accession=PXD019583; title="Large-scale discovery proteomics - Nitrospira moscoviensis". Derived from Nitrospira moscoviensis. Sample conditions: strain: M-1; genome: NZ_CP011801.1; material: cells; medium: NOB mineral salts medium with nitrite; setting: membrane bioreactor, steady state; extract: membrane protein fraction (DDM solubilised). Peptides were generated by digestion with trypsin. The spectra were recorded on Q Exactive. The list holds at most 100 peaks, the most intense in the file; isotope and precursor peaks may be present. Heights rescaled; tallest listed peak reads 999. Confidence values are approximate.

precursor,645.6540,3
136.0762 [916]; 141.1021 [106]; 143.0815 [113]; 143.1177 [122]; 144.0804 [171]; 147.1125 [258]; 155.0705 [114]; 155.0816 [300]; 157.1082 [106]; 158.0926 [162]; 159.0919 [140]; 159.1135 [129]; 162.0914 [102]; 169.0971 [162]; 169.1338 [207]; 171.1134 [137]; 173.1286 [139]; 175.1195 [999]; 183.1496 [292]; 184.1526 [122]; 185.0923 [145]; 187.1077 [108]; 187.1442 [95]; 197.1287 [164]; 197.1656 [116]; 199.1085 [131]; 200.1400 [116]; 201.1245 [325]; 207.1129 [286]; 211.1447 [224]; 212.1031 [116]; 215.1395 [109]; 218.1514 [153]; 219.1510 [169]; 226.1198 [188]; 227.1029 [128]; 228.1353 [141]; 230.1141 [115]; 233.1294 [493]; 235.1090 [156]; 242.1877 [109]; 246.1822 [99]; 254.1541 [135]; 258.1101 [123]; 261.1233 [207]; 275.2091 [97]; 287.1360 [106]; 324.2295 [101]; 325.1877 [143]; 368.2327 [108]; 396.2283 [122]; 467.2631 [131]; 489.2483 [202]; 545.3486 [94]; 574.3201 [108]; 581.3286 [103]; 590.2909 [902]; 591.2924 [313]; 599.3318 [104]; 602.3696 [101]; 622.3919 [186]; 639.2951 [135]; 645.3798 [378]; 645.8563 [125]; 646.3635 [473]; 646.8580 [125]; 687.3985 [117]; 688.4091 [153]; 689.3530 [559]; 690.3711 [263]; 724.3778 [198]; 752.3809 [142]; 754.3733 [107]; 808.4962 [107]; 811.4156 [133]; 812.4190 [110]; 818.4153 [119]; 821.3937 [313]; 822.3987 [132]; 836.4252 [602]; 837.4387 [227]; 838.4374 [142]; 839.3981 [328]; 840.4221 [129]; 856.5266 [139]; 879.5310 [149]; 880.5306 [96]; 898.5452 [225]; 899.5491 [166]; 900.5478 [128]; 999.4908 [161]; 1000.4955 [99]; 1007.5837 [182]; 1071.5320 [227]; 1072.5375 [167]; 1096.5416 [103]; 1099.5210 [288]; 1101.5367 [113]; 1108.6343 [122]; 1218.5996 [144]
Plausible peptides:
- FDRGYISPYFVTNAER: very strong
Chemical formula: C89H127N23O26 | Theoretical neutral mass: 1933.9323 Da | Explained intensity: 39% | Bond coverage: 9 of 15 | Species: Nitrospira moscoviensis | Neutral mass: 1933.940 Da
Fragment assignments:
mz,ion
136.0762,imm(Y)
157.1082,y1-H2O
158.0926,y1-NH3
175.1195,y1
235.1090,a2
287.1360,y2-NH3
489.2483,y4
590.2909,y5
591.2924,y5 M+1
639.2951,b5
689.3530,y6
724.3778,a6
752.3809,b6
811.4156,a7
812.4190,a7 M+1
818.4153,y7-H2O
821.3937,b7-H2O
822.3987,b7-H2O M+1
836.4252,y7
839.3981,b7
999.4908,y8
1000.4955,y8 M+1
1071.5320,a9
1072.5375,a9 M+1
1096.5416,y9
1099.5210,b9